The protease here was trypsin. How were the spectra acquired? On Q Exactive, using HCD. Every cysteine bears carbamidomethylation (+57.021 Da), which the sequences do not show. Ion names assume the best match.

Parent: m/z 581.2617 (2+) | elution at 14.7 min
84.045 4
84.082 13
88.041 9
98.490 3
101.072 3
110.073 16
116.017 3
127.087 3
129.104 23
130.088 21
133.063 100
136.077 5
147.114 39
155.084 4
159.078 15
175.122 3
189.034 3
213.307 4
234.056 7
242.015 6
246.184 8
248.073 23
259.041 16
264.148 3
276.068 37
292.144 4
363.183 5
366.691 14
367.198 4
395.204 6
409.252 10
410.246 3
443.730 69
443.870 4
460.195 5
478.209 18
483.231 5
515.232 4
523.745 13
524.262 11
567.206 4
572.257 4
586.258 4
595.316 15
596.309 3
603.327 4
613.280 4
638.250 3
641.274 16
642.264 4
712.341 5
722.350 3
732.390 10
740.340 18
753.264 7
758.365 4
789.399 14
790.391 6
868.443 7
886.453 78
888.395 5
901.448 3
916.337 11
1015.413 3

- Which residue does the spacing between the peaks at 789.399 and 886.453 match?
  Taking the difference yields 97.054, in agreement with proline (P), residue mass 97.053.

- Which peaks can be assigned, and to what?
  147.114: y1
246.184: y2
409.252: y3
595.316: y5
366.691: y6++
789.399: y7
395.204: y7++
886.453: y8
443.730: y8++
523.745: y9++
276.068: b2
567.206: b5
638.250: b6
753.264: b7
916.337: b8
1015.413: b9
129.104: y1-H2O
130.088: y1-NH3
868.443: y8-H2O
515.232: y9-NH3++
88.041: a1
248.073: a2
572.257: precursor-H2O++
127.087: int PG-CO
155.084: int PG
292.144: int PGH
363.183: int PGHA
478.209: int PGHAD
641.274: int PGHADY
84.082: imm K-NH3
110.073: imm H
136.077: imm Y

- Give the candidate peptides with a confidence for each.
  DCPGHADYVK
Confidence in the match: 99%

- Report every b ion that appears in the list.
  b2, b5, b6, b7, b8 and b9.

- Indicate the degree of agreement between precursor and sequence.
  Theoretical m/z = 581.2533, thus error = +14.4 ppm.

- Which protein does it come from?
  Elongation factor Tu, mitochondrial (TUFM, P49411), residues 129 to 138.